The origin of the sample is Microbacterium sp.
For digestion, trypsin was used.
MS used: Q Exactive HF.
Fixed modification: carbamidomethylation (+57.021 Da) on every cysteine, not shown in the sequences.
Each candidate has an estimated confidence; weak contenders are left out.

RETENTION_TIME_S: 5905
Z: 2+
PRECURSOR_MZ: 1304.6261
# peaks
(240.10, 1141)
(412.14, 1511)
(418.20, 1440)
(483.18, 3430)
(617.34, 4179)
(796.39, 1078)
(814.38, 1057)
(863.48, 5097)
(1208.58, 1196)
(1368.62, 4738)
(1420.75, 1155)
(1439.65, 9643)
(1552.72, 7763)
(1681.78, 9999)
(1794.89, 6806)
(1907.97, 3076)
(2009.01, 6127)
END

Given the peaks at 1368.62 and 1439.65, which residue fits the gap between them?
That is a gap of 71.03, so it matches alanine (A) (residue mass 71.04).

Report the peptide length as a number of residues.
Peptide length = 23 residues.

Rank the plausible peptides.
{"EQDGAVTLIELACETDFVAKNER": "99%"}

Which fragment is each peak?
240.10  b2-H2O
412.14  b4-H2O
418.20  y3
483.18  b5-H2O
617.34  y5
796.39  b8-H2O
814.38  b8
863.48  y7
1208.58  y10
1368.62  y11
1439.65  y12
1552.72  y13
1681.78  y14
1794.89  y15
1907.97  y16
2009.01  y17